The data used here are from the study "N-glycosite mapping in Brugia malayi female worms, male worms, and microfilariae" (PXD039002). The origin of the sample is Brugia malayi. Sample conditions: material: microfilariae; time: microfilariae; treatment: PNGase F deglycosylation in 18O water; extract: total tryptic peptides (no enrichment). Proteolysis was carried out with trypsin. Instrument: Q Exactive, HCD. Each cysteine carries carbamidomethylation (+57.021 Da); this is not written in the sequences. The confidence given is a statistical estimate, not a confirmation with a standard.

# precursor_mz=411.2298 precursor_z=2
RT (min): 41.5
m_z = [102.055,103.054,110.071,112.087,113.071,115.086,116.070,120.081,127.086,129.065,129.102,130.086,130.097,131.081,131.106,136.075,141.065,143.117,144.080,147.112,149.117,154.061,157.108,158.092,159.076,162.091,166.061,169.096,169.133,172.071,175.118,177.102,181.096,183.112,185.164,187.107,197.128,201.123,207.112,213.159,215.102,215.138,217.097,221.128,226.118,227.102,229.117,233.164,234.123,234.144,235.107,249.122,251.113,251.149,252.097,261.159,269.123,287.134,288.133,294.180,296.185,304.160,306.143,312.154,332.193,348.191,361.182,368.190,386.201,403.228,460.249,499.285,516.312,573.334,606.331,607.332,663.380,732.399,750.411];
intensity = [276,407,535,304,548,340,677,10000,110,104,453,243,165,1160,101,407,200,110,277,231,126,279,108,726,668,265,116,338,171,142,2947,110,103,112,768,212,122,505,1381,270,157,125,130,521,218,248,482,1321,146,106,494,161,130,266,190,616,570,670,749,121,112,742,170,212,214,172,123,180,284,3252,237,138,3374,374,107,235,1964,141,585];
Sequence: ASFLVER (0.99)
PTMs: none
Calculated monoisotopic mass: 820.4443 Da
Precursor mass error: +0.9 ppm
Matched intensity: 75%
Bond coverage: 6 of 6
Source protein: Prohibitin (bma-phb-2, A0A0K0IZY5)
Residues the ladder does not order: none
Fragment matches:
102.055 → imm E
112.087 → imm R-NH3
120.081 → imm F
131.081 → a2
141.065 → b2-H2O
157.108 → y1-H2O
158.092 → y1-NH3
159.076 → b2
175.118 → y1
185.164 → int(LV-CO)
201.123 → int(VE-CO)
207.112 → int(SF-CO)
213.159 → int(LV)
217.097 → int(SF-H2O)
229.117 → int(VE)
233.164 → int(FL-CO)
235.107 → int(SF)
261.159 → int(FL)
287.134 → y2-NH3
288.133 → b3-H2O
304.160 → y2
306.143 → b3
332.193 → y5++
348.191 → int(SFL)
386.201 → y3-NH3
403.228 → y3
499.285 → y4-NH3
516.312 → y4
663.380 → y5
732.399 → y6-H2O
750.411 → y6